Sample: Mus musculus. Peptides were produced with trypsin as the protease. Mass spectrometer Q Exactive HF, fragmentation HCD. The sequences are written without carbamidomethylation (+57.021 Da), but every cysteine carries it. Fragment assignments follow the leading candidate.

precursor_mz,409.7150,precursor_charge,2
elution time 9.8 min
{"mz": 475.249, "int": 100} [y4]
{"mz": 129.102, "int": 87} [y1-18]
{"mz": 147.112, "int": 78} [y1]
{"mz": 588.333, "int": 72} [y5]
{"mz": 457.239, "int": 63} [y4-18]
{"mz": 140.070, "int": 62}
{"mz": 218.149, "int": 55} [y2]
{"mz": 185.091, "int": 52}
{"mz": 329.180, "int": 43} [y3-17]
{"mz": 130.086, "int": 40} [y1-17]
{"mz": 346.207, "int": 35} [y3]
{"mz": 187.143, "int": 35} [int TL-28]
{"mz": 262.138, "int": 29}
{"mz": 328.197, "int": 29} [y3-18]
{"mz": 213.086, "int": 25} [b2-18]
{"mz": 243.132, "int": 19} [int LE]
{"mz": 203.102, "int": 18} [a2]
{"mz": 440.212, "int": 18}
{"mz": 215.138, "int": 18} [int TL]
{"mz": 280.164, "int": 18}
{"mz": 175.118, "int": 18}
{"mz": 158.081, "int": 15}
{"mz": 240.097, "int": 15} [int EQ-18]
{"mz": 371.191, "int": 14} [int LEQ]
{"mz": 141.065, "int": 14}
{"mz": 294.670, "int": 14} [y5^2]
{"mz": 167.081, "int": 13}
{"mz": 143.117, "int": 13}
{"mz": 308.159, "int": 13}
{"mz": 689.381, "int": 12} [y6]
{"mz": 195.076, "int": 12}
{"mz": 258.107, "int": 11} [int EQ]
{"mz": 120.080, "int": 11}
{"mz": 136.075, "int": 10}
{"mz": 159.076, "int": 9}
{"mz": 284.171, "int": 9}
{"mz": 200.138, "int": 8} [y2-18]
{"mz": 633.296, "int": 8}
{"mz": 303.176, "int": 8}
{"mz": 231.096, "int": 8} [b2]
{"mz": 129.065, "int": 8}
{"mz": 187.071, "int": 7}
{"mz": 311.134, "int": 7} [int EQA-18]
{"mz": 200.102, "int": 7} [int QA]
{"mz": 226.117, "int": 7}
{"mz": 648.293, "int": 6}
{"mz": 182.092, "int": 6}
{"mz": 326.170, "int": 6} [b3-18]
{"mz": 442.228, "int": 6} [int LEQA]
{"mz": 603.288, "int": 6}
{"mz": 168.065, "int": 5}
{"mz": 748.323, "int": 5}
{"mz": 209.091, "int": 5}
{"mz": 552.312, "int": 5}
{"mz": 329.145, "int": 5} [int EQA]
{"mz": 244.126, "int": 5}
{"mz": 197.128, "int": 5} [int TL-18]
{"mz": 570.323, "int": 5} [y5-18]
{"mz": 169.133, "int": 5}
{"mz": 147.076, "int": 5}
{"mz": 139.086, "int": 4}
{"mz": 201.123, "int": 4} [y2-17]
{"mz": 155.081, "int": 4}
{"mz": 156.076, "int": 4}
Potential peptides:
* ETLEQAK, 99%
PTMs: none; Precursor error: -3.3 ppm; Bonds covered: 6 of 6; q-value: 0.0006; Taxon: Mus musculus; Neutral mass: 817.415 Da